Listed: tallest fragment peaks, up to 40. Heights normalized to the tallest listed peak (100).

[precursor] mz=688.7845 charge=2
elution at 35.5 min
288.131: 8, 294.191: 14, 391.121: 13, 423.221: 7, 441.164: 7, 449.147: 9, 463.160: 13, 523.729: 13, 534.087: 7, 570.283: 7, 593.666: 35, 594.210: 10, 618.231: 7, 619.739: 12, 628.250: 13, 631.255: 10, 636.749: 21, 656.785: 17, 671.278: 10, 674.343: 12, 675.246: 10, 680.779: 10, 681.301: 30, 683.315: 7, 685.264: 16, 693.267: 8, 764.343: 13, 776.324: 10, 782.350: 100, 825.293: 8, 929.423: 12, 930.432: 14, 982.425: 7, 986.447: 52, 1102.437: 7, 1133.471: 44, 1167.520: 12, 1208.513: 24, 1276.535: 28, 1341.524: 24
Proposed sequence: NEM[Oxidation]GFTEEEFK - 0.99
Modifications: oxidation on M3
Molecular formula: C59H85N13O23S
Precursor error: -4.2 ppm
Matched intensity: 46%
Bonds covered: 7 of 10
Protein match: Adenosine deaminase (ADA, P56658)
Location: 313-323
Species: Bos taurus
Observed mass: 1375.554 Da
Residues the ladder does not order: N1-E2, E9-K11
Identified fragments:
- 391.121: b3
- 423.221: y3
- 656.785: prec-CH4SO(2+)
- 681.301: y5
- 764.343: y6-H2O
- 782.350: y6
- 825.293: b7
- 929.423: y7
- 930.432: y7 M+1
- 986.447: y8
- 1133.471: y9

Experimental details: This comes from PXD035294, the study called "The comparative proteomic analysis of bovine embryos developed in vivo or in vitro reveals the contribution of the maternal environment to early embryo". The sample derives from Bos taurus. The study compares the proteome of bovine embryos developed in vivo (recovered from superovulated, inseminated donors) with embryos produced in vitro, to assess the maternal contribution to early development. Pools of 4 grade-1 embryos at five stages (4-6 cell, 8-12 cell, morula, compact morula, blastocyst) were analysed by label-free quantitative nanoLC-MS/MS, with 3-4 pools per origin and stage. Conditions of this sample: material: pool of 4 embryos; time: 4-6 cell stage. Digested with trypsin. Source instrument: timsTOF.